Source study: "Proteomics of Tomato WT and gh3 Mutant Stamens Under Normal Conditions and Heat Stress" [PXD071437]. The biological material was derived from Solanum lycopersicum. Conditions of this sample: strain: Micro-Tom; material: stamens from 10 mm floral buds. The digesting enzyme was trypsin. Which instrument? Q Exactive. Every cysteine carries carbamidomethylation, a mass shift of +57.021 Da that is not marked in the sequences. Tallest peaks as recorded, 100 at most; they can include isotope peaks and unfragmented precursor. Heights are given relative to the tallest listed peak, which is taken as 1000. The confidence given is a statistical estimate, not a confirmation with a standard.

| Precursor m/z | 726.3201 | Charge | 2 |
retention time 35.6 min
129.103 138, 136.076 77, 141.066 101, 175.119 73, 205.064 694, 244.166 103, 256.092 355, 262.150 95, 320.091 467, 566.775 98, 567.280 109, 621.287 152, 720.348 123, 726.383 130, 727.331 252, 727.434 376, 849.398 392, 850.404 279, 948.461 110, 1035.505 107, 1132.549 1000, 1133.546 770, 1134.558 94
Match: M(ox)GDPSVEVTEESR
Reliability: 99%
Molecular formula: C57H94N16O26S
Monoisotopic mass: 1450.6246 Da
Explained intensity: 82%
Bonds covered: 9 of 12
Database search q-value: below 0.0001
Source protein: STI1 domain-containing protein (LOC101268416, A0A3Q7HV74)
Position in protein: 110-122
Peak annotations: b2-64 (141.07), y1 (175.12), b2 (205.06), b3-64 (256.09), y2 (262.15), b3 (320.09), y10^2 (566.78), y10^2 13C (567.28), y5 (621.29), y6 (720.35), y7 (849.40), y7 13C (850.40), y8 (948.46), y9 (1035.51), y10 (1132.55), y10 13C (1133.55), y10 13C2 (1134.56)